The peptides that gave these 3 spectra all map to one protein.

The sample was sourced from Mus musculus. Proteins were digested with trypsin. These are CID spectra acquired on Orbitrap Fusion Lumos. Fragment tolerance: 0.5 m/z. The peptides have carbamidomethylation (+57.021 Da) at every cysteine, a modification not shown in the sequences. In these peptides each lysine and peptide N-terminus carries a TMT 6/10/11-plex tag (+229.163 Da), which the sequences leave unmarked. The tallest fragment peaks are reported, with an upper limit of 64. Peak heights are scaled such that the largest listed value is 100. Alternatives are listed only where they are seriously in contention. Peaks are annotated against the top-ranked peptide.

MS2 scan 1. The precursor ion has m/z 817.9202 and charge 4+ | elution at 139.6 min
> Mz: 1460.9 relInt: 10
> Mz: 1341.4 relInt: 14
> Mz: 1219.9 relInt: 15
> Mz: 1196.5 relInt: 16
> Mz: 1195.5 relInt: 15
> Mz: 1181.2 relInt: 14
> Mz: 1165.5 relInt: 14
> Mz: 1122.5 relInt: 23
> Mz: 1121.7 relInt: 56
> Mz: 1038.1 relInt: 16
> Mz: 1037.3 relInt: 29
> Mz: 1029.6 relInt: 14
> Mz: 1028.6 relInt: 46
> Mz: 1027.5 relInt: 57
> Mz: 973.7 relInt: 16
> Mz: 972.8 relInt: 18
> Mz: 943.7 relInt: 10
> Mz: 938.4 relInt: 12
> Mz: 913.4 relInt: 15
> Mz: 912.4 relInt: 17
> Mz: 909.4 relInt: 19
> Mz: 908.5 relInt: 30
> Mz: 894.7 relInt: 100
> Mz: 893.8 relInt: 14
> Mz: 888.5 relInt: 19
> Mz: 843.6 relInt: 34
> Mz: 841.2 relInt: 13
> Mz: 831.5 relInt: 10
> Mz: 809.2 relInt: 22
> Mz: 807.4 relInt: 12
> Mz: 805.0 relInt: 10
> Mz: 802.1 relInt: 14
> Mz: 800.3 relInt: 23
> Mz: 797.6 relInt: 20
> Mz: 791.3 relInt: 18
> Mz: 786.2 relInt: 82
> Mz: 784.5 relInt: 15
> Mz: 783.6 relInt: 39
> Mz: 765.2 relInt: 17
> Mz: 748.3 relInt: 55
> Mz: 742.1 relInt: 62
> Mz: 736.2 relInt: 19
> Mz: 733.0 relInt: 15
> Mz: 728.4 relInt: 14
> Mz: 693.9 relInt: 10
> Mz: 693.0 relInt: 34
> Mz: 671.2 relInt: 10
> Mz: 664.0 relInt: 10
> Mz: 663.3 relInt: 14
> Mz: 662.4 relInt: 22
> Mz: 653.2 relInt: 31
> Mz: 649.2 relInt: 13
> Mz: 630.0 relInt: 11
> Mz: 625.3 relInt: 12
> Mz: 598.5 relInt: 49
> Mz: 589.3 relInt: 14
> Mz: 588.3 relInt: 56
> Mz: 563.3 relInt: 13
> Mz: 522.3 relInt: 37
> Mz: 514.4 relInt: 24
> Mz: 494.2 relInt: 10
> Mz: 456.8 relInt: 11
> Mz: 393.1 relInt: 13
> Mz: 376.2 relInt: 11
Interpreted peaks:
* 376.2 = y1 +K
* 588.3 = y3 +PD
* 831.5 = y5 +NE
* 1027.5 = y7 +PV
* 514.4 = y7(2+)
* 693.0 = y8(2+) +K
* 786.2 = y9(2+) +W
* 843.6 = y10(2+) +D
* 649.2 = y13(3+) +GTT
* 563.3 = b3 +GYI
* 662.4 = b4 +V
* 791.3 = b5 +E
* 938.4 = b6 +M(+15.99)
* 1195.5 = b8 +QE
* 598.5 = b8(2+)
* 742.1 = b11(2+) +EGT
* 1121.7 = b15(2+)
* 1219.9 = b17(2+) +PV
* 1341.4 = b19(2+) +NE
* 912.4 = y6-H2O
* 733.0 = b11-H2O(2+)
* 783.6 = b12-H2O(2+)
* 589.3 = y3+i
* 1028.6 = y7+i
Shortlist:
#1 GYIVEM(+15.99)QEEGTTDWKPVNEPDK (almost certain)

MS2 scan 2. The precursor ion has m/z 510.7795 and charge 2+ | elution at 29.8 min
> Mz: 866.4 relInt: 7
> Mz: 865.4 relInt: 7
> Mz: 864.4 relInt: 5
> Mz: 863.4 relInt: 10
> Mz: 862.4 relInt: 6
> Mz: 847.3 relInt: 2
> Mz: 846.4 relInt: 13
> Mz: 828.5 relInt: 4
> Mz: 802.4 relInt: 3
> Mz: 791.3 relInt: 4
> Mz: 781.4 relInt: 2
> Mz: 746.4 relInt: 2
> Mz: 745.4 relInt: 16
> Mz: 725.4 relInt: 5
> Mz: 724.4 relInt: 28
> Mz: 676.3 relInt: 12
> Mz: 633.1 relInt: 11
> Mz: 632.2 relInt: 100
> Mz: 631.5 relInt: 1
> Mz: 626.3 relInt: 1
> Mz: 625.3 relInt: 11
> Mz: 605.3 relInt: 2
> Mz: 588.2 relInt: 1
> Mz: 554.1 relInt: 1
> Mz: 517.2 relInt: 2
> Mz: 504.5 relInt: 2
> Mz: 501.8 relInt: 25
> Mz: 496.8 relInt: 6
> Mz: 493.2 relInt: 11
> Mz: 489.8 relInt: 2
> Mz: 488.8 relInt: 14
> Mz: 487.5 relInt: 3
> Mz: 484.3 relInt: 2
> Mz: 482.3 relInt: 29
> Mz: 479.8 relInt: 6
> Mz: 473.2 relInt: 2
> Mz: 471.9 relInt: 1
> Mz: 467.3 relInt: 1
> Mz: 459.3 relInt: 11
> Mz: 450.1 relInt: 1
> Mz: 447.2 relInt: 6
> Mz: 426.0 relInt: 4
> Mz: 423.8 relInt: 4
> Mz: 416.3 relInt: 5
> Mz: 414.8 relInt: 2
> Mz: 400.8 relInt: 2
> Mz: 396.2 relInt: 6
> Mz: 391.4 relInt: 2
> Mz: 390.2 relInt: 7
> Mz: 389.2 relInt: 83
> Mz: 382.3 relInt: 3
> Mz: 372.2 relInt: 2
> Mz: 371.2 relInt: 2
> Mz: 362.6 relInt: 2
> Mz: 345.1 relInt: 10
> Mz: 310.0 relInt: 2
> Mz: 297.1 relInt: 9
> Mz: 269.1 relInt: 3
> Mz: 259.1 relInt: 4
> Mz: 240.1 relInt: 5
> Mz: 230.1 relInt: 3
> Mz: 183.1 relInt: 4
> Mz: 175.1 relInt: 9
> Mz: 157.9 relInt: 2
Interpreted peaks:
* 175.1 = y1 +R
* 389.2 = y3 +LT
* 676.3 = y6 +ATD
* 345.1 = b1 +D
* 632.2 = b4 +ATD
* 745.4 = b5 +L
* 846.4 = b6 +T
* 157.9 = y1-NH3
* 259.1 = y2-NH3
* 371.2 = y3-H2O
* 372.2 = y3-NH3
* 828.5 = b6-H2O
* 501.8 = precursor-H2O(2+)
* 390.2 = y3+i
* 633.1 = b4+i
* 746.4 = b5+i
* 847.3 = b6+i
Shortlist:
#1 DATDLTR (almost certain)

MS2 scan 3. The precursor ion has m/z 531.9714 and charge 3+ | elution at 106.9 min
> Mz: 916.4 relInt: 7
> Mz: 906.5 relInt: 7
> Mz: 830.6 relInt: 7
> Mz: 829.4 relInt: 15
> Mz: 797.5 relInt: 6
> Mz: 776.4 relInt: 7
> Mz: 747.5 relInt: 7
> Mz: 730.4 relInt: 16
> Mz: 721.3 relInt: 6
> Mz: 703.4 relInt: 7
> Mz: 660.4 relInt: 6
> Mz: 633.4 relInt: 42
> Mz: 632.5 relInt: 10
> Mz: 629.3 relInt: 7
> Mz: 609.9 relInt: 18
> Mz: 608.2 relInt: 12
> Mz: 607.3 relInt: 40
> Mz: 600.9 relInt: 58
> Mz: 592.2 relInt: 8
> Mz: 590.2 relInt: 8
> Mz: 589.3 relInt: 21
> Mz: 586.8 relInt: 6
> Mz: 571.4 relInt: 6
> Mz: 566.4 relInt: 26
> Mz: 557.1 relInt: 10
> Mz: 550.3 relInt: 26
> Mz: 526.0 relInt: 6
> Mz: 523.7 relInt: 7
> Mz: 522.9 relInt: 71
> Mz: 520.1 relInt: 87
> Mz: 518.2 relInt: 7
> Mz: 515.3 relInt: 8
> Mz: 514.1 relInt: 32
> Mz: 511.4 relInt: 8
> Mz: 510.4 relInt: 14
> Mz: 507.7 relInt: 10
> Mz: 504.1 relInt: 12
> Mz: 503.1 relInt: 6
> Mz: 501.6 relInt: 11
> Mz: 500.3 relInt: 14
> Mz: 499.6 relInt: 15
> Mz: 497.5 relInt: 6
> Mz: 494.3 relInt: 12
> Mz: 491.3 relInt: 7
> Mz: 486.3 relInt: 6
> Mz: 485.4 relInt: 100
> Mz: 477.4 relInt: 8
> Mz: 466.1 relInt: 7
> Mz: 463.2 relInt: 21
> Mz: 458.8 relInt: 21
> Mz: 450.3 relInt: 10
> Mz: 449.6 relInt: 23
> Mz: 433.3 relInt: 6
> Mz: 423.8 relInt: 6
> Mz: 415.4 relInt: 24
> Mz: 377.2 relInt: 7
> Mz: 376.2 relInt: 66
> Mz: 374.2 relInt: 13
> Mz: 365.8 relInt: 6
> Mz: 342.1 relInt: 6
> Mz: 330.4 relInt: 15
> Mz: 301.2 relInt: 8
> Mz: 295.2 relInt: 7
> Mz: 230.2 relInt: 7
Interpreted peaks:
* 376.2 = y1 +K
* 463.2 = y2 +S
* 550.3 = y3 +S
* 607.3 = y4 +G
* 730.4 = b5
* 829.4 = b6 +V
* 415.4 = b6(2+)
* 916.4 = b7 +S
* 458.8 = b7(2+)
* 494.3 = b8(2+) +A
* 522.9 = b9(2+) +G
* 566.4 = b10(2+) +S
* 609.9 = b11(2+) +S
* 589.3 = y4-H2O
* 660.4 = y5-H2O
* 374.2 = y6-H2O(2+)
* 485.4 = b8-H2O(2+)
* 600.9 = b11-H2O(2+)
* 377.2 = y1+i
* 590.2 = y4-H2O+i
* 608.2 = y4+i
* 830.6 = b6+i
Shortlist:
#1 GTWGVVSAGSSK (almost certain)

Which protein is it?
Titin (Ttn, A2ASS6).